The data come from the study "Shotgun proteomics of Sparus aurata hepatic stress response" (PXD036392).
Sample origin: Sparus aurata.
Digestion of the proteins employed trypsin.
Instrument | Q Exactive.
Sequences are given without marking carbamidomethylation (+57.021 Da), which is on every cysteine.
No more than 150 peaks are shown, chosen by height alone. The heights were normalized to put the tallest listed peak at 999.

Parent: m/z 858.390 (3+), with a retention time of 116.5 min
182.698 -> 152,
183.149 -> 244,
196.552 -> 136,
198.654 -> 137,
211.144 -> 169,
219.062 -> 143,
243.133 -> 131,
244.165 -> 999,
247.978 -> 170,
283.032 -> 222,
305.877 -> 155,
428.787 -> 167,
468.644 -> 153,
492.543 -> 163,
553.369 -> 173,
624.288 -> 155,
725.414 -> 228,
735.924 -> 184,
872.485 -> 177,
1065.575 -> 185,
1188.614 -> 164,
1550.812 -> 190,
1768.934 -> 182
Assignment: GGSGSTYNLALEEDCM[+15.9949]FGDPIVPK (prob. 0.60)
Precursor neutral mass: 2572.148 Da
Labelled peaks: 244.17 is y2, 553.37 is y5, 725.41 is y7, 872.49 is y8